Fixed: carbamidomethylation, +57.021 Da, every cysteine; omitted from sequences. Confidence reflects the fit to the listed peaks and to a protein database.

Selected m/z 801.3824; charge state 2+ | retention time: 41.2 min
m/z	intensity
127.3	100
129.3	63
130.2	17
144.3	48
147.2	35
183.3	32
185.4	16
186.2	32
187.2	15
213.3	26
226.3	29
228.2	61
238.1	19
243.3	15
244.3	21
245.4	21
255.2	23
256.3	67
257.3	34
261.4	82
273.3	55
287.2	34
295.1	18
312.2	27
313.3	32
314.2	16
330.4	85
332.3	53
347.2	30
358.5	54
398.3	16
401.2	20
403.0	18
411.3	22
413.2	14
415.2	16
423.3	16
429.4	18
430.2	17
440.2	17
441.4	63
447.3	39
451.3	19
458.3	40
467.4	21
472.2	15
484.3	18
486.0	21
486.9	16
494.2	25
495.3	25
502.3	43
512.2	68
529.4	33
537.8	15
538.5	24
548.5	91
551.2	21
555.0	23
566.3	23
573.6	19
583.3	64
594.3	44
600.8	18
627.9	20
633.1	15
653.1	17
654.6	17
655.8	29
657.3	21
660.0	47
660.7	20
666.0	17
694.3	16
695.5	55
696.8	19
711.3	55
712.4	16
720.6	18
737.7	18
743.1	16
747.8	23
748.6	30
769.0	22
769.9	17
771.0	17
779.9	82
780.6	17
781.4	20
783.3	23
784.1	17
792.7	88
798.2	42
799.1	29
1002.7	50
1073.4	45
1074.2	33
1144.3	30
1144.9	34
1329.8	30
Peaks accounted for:
- 147.2: y1 +K
- 261.4: y2 +N
- 332.3: y3 +A
- 447.3: y4 +D
- 548.5: y5 +T
- 711.3: y6 +Y
- 1002.7: y9 +GFS
- 1073.4: y10 +A
- 1144.9: y11 +A
- 1329.8: y13 +GQ
- 273.3: b2 +K[+43.0058]T
- 330.4: b3 +G
- 458.3: b4 +Q
- 529.4: b5 +A
- 657.3: b7 +AG
- 129.3: y1-H2O
- 243.3: y2-H2O
- 244.3: y2-NH3
- 429.4: y4-H2O
- 255.2: b2-H2O
- 256.3: b2-NH3
- 312.2: b3-H2O
- 313.3: b3-NH3
- 441.4: b4-NH3
- 144.3: a1
- 245.4: a2
- 792.7: precursor-H2O++
- 712.4: y6 13C
- 1074.2: y10 13C
Proposed sequence: K[+43.0058]TGQAAGFSYTDANK (85%)
Mods: carbamylation on K1 | Calculated mass: 1600.7481 Da | Mass error: +1.3 ppm | Backbone bonds with an ion: 12 of 14 | Taxon: Mus musculus | Order not fixed by the main ion series: K1-T2, F8-S9

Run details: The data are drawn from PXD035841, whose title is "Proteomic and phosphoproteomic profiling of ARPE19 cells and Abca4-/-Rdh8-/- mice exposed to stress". Species listed for the study: Homo sapiens and Mus musculus. Experimental condition: genotype: Abca4-/-Rdh8-/- double knockout; material: retina. The protease used was trypsin. The instrument was Orbitrap Fusion Lumos, and the fragmentation method was HCD. Fragment masses are of low resolution, good to about 0.5 m/z.